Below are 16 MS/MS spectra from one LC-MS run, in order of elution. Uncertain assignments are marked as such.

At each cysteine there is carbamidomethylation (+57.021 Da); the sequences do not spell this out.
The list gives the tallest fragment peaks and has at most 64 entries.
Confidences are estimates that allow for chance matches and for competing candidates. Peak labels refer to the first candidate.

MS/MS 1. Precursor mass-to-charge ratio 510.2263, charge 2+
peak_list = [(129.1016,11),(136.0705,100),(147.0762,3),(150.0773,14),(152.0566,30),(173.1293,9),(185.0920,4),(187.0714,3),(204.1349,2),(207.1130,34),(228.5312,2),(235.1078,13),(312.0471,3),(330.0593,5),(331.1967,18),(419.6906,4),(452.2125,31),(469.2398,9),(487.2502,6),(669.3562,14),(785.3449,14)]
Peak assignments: 331.1967 is y3 +PSK, 785.3449 is y7, 235.1078 is b2 +YA, 129.1016 is y1-18, 487.2502 is y5-98, 419.6906 is y8-18^2+, 207.1130 is a2
Suggested sequence: YATVSS(ph)PSK
Match confidence: 65%
Alternatives: YATVS(ph)SPSK - 20%
Positional isomers that this scan does not fully resolve.
Measured neutral mass: 1018.438 Da

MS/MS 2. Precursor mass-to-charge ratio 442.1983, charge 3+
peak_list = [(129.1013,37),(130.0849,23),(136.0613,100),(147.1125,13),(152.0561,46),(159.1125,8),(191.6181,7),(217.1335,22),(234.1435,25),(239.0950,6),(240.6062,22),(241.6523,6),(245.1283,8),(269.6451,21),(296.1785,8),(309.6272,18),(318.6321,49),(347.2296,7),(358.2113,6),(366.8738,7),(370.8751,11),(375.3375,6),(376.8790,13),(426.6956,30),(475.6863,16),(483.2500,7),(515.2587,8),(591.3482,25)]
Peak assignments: 147.1125 is y1 +K, 234.1435 is y2 +S, 347.2296 is y3 +L, 591.3482 is y5 +PF, 296.1785 is y5^2+, 240.6062 is b3^2+ +RRS(ph), 129.1013 is y1-18, 130.0849 is y1-17, 191.6181 is b3-98^2+, 318.6321 is b5-98^2+, 358.2113 is PFL internal
Suggested sequence: RRS(ph)SS(ph)PFLSK
Match confidence: 65%
Alternatives: RRSS(ph)S(ph)PFLSK - 15%; RRS(ph)S(ph)SPFLSK - 15%
Positional isomers that this scan does not fully resolve.
Measured neutral mass: 1323.573 Da

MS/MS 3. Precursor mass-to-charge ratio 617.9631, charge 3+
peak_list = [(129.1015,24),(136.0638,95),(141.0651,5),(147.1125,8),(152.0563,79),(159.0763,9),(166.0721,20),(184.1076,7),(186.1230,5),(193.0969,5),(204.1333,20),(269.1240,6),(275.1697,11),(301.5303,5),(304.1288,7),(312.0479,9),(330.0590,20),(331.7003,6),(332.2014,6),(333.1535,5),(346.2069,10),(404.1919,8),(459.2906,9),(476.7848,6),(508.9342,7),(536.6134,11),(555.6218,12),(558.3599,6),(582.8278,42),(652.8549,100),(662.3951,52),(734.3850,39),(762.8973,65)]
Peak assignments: 147.1125 is y1 +K, 204.1333 is y2 +G, 275.1697 is y3 +A, 346.2069 is y4 +A, 459.2906 is y5 +L, 558.3599 is y6 +V, 476.7848 is y9^2+ +RTH, 582.8278 is y11^2+ +PD, 129.1015 is y1-18, 186.1230 is y2-18, 652.8549 is y13-98^2+, 734.3850 is y14-98^2+, 762.8973 is y15-98^2+, 269.1240 is b4-18, 141.0651 is GT-18 internal, 159.0763 is GT internal
Suggested sequence: AGTGYAS(ph)PDRTHVLAAGK
Match confidence: 99%
Error: -0.1 ppm | Measured neutral mass: 1850.867 Da

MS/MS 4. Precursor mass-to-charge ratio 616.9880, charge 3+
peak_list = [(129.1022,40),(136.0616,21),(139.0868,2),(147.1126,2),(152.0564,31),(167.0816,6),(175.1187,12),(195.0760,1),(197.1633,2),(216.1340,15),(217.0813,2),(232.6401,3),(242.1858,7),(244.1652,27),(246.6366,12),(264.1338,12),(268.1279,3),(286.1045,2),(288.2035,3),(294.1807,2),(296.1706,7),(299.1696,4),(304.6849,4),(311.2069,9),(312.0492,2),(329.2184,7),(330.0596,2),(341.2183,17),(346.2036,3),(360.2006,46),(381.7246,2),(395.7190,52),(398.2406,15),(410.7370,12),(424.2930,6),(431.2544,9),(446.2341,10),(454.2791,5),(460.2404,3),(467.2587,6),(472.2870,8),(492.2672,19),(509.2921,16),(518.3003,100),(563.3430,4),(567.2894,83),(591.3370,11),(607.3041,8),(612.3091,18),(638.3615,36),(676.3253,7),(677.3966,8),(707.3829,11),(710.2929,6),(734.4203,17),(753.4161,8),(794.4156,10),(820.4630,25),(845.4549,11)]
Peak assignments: 147.1126 is y1 +K, 244.1652 is y2 +P, 341.2183 is y3 +P, 492.2672 is b4, 246.6366 is b4^2+, 591.3370 is b5 +V, 296.1706 is b5^2+, 360.2006 is b6^2+ +Q, 395.7190 is b7^2+ +A, 129.1022 is y1-18, 467.2587 is y5-98, 677.3966 is y7-98, 734.4203 is y8-98, 563.3430 is a5, 299.1696 is VQA internal, 398.2406 is VQAV internal
Suggested sequence: RTPHVQAVQGPLGS(ph)PPK
Match confidence: 98%
Error: +0.8 ppm | Measured neutral mass: 1847.942 Da

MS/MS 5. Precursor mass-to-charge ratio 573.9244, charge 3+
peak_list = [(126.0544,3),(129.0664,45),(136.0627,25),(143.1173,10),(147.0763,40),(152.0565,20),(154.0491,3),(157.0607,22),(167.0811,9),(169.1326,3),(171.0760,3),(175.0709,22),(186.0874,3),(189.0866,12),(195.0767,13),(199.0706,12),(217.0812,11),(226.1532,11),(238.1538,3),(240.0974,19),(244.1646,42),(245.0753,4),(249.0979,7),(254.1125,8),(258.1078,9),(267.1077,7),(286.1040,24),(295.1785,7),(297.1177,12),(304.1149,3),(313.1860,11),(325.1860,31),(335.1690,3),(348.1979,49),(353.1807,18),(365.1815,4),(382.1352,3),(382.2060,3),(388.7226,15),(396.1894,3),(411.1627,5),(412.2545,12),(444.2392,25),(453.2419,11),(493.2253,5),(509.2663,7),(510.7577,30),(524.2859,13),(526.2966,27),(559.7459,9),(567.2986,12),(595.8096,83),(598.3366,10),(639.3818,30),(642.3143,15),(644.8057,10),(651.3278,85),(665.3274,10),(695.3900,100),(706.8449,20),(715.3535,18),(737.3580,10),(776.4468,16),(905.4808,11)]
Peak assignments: 244.1646 is y2 +PK, 411.1627 is y3 +S(ph), 737.3580 is y6 +INV, 559.7459 is y9^2+ +DEH, 175.0709 is b2 +SS, 304.1149 is b3 +E, 226.1532 is y2-18, 313.1860 is y3-98, 412.2545 is y4-98, 526.2966 is y5-98, 639.3818 is y6-98, 776.4468 is y7-98, 388.7226 is y7-98^2+, 905.4808 is y8-98, 453.2419 is y8-98^2+, 493.2253 is y8-18^2+, 510.7577 is y9-98^2+, 567.2986 is y10-98^2+, 595.8096 is y11-98^2+, 157.0607 is b2-18, 286.1040 is b3-18, 147.0763 is a2, 382.1352 is DEH internal
Suggested sequence: SSEQGLDEHINVS(ph)PK
Match confidence: 99%
Error: +0.1 ppm | Measured neutral mass: 1718.751 Da

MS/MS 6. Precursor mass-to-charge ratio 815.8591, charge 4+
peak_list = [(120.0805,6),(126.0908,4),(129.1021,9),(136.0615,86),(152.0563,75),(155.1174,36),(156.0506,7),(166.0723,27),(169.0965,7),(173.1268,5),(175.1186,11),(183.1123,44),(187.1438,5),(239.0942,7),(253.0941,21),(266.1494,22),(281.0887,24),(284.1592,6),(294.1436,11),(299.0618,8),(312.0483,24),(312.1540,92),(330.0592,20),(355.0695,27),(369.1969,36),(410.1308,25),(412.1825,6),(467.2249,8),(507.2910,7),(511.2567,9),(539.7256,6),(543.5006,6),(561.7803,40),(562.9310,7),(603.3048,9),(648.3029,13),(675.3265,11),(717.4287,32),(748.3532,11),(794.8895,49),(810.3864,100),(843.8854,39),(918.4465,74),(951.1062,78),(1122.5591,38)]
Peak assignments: 175.1186 is y1 +R, 369.1969 is y3 +GH, 810.3864 is y8, 1122.5591 is y11 +PSK, 561.7803 is y11^2+, 843.8854 is y16^2+, 562.9310 is y16^3+, 951.1062 is y29^3+, 281.0887 is b2 +S(ph)L, 410.1308 is b3 +E, 603.3048 is y12-98^2+, 794.8895 is y16-98^2+, 183.1123 is b2-98, 312.1540 is b3-98, 253.0941 is a2, 169.0965 is PA internal, 412.1825 is PAEN internal, 120.0805 is imm(F)
Suggested sequence: S(ph)LEPAENVHGAGGGAFPASQT(ph)PSKPASADGHR
Match confidence: 75%
Alternatives: S(ph)LEPAENVHGAGGGAFPAS(ph)QTPSKPASADGHR - 15%
Positional isomers that this scan does not fully resolve.
Measured neutral mass: 3259.407 Da

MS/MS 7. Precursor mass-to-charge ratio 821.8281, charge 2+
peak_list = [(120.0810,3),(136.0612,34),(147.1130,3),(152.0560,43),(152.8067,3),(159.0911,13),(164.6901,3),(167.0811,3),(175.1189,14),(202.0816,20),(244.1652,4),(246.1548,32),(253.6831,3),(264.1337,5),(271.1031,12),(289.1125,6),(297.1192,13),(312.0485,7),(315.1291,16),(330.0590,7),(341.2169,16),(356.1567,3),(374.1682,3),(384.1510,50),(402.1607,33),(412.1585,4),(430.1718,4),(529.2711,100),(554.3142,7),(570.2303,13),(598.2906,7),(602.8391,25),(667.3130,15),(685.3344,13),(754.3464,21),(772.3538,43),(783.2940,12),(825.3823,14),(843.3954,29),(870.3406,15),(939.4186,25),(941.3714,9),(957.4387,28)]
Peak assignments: 175.1189 is y1 +R, 246.1548 is y2 +A, 529.2711 is y5 +PGE, 783.2940 is y7 +SS(ph), 870.3406 is y8 +S, 941.3714 is y9 +A, 315.1291 is b3 +(ac)-ASN, 402.1607 is b4 +S, 598.2906 is y6-98, 772.3538 is y8-98, 843.3954 is y9-98, 957.4387 is y10-98, 297.1192 is b3-18, 384.1510 is b4-18, 570.2303 is b5-18, 374.1682 is a4, 202.0816 is SN internal, 271.1031 is SNS-18 internal, 289.1125 is SNS internal, 159.0911 is imm(W)
Suggested sequence: (ac)-ASNSWNASSS(ph)PGEAR
Match confidence: 98%
Error: -0.2 ppm | Measured neutral mass: 1641.642 Da

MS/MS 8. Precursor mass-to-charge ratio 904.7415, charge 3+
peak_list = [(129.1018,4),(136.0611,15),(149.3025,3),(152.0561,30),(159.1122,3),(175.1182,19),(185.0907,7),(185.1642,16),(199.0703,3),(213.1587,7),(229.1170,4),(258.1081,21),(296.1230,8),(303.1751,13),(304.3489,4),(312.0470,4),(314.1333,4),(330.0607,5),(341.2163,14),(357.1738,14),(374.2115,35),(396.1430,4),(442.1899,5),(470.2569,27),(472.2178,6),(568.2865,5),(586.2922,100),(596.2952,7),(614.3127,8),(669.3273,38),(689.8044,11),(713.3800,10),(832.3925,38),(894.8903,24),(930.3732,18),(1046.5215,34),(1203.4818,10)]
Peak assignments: 175.1182 is y1 +R, 303.1751 is y2 +Q, 374.2115 is y3 +A, 586.2922 is y5 +PD, 930.3732 is y7 +YT(ph), 213.1587 is b2 +VI, 341.2163 is b3 +Q, 470.2569 is b4 +E, 713.3800 is b7 +VSG, 472.2178 is y4-17, 568.2865 is y5-18, 669.3273 is y6-98, 832.3925 is y7-98, 894.8903 is y17-98^2+, 185.1642 is a2, 185.0907 is PS internal, 229.1170 is EV internal, 258.1081 is QE internal, 296.1230 is PSE-18 internal, 314.1333 is PSE internal, 357.1738 is QEV internal, 442.1899 is PSEGA internal
Suggested sequence: VIQEVSGLPSEGASEGNQYT(ph)PDAQR
Match confidence: 90%
Error: -1.8 ppm | Measured neutral mass: 2711.203 Da

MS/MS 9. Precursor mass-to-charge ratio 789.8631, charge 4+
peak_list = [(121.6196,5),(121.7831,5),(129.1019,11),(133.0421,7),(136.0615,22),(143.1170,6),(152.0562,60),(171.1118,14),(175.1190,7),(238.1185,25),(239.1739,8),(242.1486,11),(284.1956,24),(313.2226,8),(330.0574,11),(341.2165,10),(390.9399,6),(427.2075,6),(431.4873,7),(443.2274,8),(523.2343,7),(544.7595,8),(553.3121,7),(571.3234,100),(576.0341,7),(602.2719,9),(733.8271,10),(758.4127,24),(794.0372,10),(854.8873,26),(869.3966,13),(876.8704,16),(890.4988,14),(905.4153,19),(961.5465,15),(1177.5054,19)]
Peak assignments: 571.3234 is y5, 544.7595 is y9^2+, 602.2719 is y10^2+ +D, 171.1118 is b2 +LG, 284.1956 is b3 +L, 890.4988 is b9, 961.5465 is b10 +A, 129.1019 is y1-18, 733.8271 is y13-98^2+, 854.8873 is y15-98^2+, 905.4153 is y16-98^2+, 143.1170 is a2, 242.1486 is GLA internal, 341.2165 is GLAV internal, 133.0421 is imm(C(cam))
Suggested sequence: LGLAVIHGEAQCTELDMDDGRHS(ph)PPMVK
Match confidence: 90%
Error: -0.2 ppm | Measured neutral mass: 3155.423 Da

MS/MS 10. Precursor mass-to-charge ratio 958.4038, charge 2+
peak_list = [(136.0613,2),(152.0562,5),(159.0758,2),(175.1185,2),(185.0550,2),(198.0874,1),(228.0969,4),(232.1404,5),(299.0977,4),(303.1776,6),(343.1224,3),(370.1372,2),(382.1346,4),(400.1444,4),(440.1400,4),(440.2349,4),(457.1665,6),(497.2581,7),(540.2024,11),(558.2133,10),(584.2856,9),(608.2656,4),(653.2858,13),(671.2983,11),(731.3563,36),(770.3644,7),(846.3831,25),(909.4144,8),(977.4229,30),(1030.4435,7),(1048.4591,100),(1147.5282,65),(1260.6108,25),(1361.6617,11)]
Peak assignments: 175.1185 is y1 +R, 232.1404 is y2 +G, 303.1776 is y3 +A, 440.2349 is y4 +H, 497.2581 is y5 +G, 584.2856 is y6 +S, 731.3563 is y7 +F, 846.3831 is y8 +D, 977.4229 is y9 +M, 1048.4591 is y10 +A, 1147.5282 is y11 +V, 1260.6108 is y12 +L, 1361.6617 is y13 +T, 159.0758 is b2 +SA, 1030.4435 is y10-18, 228.0969 is b3-98, 343.1224 is b4-98, 457.1665 is b5-98, 558.2133 is b6-98, 671.2983 is b7-98, 770.3644 is b8-98, 909.4144 is precursor-98^2+
Suggested sequence: SAS(ph)DNTLVAMDFSGHAGR
Match confidence: 95%
Error: -0.0 ppm | Measured neutral mass: 1914.793 Da

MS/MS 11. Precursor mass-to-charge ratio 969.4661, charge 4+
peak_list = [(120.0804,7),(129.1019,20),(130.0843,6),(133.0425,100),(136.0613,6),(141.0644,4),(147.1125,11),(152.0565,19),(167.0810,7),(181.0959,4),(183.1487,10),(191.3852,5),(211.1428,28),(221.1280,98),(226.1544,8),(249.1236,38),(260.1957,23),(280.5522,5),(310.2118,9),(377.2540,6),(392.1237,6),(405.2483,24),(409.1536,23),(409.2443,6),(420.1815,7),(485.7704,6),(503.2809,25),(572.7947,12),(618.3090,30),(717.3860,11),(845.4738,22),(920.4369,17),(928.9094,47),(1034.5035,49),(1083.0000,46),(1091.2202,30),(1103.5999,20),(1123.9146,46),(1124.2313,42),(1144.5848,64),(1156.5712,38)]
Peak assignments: 147.1125 is y1 +K, 260.1957 is y2 +L, 503.2809 is y4 +NE, 618.3090 is y5 +D, 845.4738 is y7 +KV, 1144.5848 is y10 +PSD, 572.7947 is y10^2+, 249.1236 is b2 +TF, 409.1536 is b3 +C, 129.1019 is y1-18, 130.0843 is y1-17, 1034.5035 is y20-98^2+, 221.1280 is a2, 183.1487 is PL-28 internal, 211.1428 is PL internal, 226.1544 is PK internal, 310.2118 is PLV internal, 405.2483 is PPPL internal, 409.2443 is PTPL internal, 120.0804 is imm(F), 133.0425 is imm(C(cam))
Suggested sequence: TFCPPPLPKPSSTTPTPLVSETGGNS(ph)PSDKVDNELK
Match confidence: 65%
Alternatives: TFCPPPLPKPSSTTPTPLVS(ph)ETGGNSPSDKVDNELK - 10%; TFCPPPLPKPSSTTPTPLVSET(ph)GGNSPSDKVDNELK - 10%
Positional isomers that this scan does not fully resolve.
Measured neutral mass: 3873.835 Da

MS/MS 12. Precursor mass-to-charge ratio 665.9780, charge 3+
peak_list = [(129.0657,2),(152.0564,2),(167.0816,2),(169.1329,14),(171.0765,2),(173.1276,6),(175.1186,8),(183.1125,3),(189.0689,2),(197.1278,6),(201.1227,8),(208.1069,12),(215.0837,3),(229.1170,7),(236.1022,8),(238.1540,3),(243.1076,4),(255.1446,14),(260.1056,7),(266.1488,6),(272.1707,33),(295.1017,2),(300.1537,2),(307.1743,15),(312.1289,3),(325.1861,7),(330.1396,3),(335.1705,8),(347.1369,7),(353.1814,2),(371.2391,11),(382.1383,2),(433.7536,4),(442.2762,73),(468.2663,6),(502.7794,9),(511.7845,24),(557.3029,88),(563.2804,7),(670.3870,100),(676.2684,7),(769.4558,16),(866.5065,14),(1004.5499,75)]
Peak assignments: 175.1186 is y1 +R, 272.1707 is y2 +P, 371.2391 is y3 +V, 442.2762 is y4 +A, 557.3029 is y5 +D, 670.3870 is y6 +L, 769.4558 is y7 +V, 866.5065 is y8 +P, 433.7536 is y8^2+, 129.0657 is b2 +AG, 260.1056 is b3 +M, 347.1369 is b4 +S, 676.2684 is b7 +SNQ, 255.1446 is y2-17, 468.2663 is y9-98^2+, 511.7845 is y10-98^2+, 169.1329 is PV-28 internal, 173.1276 is SI-28 internal, 183.1125 is SI-18 internal, 189.0689 is GM internal, 197.1278 is PV internal, 201.1227 is SI internal, 229.1170 is LD internal, 243.1076 is NQ internal, 300.1537 is LDA internal, 312.1289 is SNQ-18 internal, 330.1396 is SNQ internal
Suggested sequence: AGMSSNQSISS(ph)PVLDAVPR
Match confidence: 95%
Error: -0.5 ppm | Measured neutral mass: 1994.912 Da

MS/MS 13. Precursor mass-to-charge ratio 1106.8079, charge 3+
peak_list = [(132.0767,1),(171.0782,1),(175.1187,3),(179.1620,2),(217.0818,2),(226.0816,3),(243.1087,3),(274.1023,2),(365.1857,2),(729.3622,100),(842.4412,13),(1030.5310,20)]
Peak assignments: 175.1187 is y1 +R, 729.3622 is y6, 365.1857 is y6^2+, 842.4412 is y7 +L, 1030.5310 is y9 +ST, 217.0818 is DT internal, 243.1087 is NQ internal, 274.1023 is DTG internal
Suggested sequence: T(ph)PDDFLNSVDEMDTGDTINQSTLPSQQNR
Match confidence: 30%
Alternatives: TPDDFLNS(ph)VDEMDTGDTINQSTLPSQQNR - 15%; TPDDFLNSVDEMDTGDT(ph)INQSTLPSQQNR - 10%; TPDDFLNSVDEMDT(ph)GDTINQSTLPSQQNR - 5%
Positional isomers that this scan does not fully resolve.
Measured neutral mass: 3317.402 Da

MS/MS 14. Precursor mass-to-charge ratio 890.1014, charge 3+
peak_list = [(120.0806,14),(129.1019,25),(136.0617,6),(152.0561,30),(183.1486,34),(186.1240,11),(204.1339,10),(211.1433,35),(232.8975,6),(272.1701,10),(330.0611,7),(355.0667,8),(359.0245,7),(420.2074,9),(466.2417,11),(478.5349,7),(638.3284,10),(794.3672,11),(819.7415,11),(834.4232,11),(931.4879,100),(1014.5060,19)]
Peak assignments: 204.1339 is y2 +GK, 420.2074 is y4 +SE, 834.4232 is y8, 931.4879 is y9 +P, 466.2417 is y9^2+, 211.1433 is b2 +IP, 129.1019 is y1-18, 186.1240 is y2-18, 1014.5060 is y10-98, 183.1486 is a2, 120.0806 is imm(F)
Suggested sequence: IPLFNTDVDNLEGKT(ph)PPVFASEGK
Match confidence: 80%
Alternatives: IPLFNT(ph)DVDNLEGKTPPVFASEGK - 10%
Positional isomers that this scan does not fully resolve.
Measured neutral mass: 2667.282 Da

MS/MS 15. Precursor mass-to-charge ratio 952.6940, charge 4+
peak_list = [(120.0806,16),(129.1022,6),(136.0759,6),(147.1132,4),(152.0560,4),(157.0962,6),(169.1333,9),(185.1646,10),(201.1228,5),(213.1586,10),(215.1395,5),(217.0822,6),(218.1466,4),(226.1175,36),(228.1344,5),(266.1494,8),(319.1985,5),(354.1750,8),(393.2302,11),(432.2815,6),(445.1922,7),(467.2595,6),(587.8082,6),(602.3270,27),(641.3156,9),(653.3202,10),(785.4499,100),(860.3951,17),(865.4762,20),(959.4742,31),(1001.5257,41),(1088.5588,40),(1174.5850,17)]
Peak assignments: 147.1132 is y1 +K, 218.1466 is y2 +A, 319.1985 is y3 +T, 432.2815 is y4 +L, 785.4499 is y7 +PQQ, 393.2302 is y7^2+, 1001.5257 is y9 +SE, 1088.5588 is y10 +S, 213.1586 is b2 +LV, 865.4762 is b10, 129.1022 is y1-18, 201.1228 is y2-17, 185.1646 is a2, 215.1395 is LT internal, 217.0822 is SE internal, 226.1175 is PQ internal, 266.1494 is PPA internal, 354.1750 is PQQ internal, 445.1922 is SELD internal, 467.2595 is PQQL internal, 641.3156 is PVSELD internal
Suggested sequence: LVSPPASAAASS(ph)PSSS(ph)PSPQPVSELDLSSEPQQLTAK
Match confidence: 15%
Alternatives: LVSPPASAAASS(ph)PSSSPS(ph)PQPVSELDLSSEPQQLTAK - 15%; LVSPPASAAASSPSSS(ph)PS(ph)PQPVSELDLSSEPQQLTAK - 10%
Positional isomers that this scan does not fully resolve.
Measured neutral mass: 3806.747 Da

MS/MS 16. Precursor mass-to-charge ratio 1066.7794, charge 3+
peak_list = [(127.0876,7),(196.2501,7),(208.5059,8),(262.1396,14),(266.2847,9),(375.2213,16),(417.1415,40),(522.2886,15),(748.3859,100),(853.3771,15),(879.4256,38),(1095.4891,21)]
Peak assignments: 262.1396 is y2 +DK, 375.2213 is y3 +L, 522.2886 is y4 +F, 748.3859 is y6 +PE, 879.4256 is y7 +M, 1095.4891 is y9 +SE, 417.1415 is b4-18
Suggested sequence: DSMTVSEVTASISS(ph)PSEEDASEMPEFLDK
Match confidence: 20%
Alternatives: DSMTVSEVTASISSPS(ph)EEDASEMPEFLDK - 15%; DS(ph)MTVSEVTASISSPSEEDASEMPEFLDK - 5%; DSMTVSEVTASIS(ph)SPSEEDASEMPEFLDK - 5%
Positional isomers that this scan does not fully resolve.
Measured neutral mass: 3197.316 Da

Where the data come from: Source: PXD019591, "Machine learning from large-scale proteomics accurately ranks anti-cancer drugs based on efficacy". Sample: Homo sapiens. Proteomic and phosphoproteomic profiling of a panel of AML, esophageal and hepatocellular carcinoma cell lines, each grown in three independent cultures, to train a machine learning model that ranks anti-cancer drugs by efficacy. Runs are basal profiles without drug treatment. The proteins had been digested by trypsin. Instrument = Q Exactive Plus.